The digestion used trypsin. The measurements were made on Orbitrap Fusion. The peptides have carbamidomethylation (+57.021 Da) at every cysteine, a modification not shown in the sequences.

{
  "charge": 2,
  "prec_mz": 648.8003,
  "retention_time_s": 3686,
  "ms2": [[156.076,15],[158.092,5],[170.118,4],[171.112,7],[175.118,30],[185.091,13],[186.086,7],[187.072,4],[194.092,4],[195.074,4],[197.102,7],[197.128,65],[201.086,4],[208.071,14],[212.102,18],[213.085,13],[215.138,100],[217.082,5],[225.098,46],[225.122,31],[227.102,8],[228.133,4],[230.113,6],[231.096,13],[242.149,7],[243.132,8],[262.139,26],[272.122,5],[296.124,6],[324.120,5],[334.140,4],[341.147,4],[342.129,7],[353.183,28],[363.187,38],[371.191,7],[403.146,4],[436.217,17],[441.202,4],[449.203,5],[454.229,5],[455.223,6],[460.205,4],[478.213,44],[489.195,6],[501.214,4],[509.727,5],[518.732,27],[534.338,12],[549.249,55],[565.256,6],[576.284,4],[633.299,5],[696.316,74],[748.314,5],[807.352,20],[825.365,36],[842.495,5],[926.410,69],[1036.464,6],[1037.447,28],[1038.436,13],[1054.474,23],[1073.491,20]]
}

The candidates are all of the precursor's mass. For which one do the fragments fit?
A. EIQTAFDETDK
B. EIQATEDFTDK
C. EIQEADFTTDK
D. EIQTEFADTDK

D, i.e. EIQTEFADTDK.

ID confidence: 0.99
Fragment annotation: 187.072 [int(AD)]; 212.102 [int(QT-H2O)]; 213.085 [int(TE-H2O)]; 215.138 [a2]; 217.082 [int(DT)]; 225.122 [b2-H2O]; 230.113 [int(QT)]; 231.096 [int(TE)]; 242.149 [int(IQ)]; 243.132 [b2]; 262.139 [y2]; 334.140 [int(FAD)]; 353.183 [b3-H2O]; 363.187 [y3]; 371.191 [b3]; 403.146 [int(ADTD)]; 449.203 [int(TEFA)]; 454.229 [b4-H2O]; 460.205 [y4-H2O]; 478.213 [y4]; 518.732 [y9-H2O 2+]; 549.249 [y5]; 696.316 [y6]; 807.352 [y7-H2O]; 825.365 [y7]; 926.410 [y8]; 1036.464 [y9-H2O]; 1037.447 [y9-NH3]; 1054.474 [y9]